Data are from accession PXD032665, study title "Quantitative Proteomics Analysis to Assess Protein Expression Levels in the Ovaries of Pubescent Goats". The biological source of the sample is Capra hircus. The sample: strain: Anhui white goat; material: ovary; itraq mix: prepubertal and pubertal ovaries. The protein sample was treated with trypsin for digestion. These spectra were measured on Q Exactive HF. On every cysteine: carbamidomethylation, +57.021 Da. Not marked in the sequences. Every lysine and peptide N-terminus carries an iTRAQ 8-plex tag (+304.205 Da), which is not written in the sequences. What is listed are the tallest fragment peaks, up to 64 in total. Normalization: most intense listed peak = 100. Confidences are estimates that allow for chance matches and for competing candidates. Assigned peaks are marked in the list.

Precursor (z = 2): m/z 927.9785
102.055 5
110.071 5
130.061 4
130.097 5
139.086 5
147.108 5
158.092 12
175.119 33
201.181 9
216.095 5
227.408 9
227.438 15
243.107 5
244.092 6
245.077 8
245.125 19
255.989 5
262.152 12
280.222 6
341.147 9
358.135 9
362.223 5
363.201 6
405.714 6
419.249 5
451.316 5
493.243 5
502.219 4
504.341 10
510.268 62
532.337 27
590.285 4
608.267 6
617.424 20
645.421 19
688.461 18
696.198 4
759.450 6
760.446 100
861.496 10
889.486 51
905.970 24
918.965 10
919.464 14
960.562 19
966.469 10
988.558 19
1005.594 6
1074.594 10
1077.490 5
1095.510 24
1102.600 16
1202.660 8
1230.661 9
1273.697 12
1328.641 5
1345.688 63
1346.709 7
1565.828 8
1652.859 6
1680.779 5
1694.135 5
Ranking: no peptide assigned
Measured neutral mass: 1853.942 Da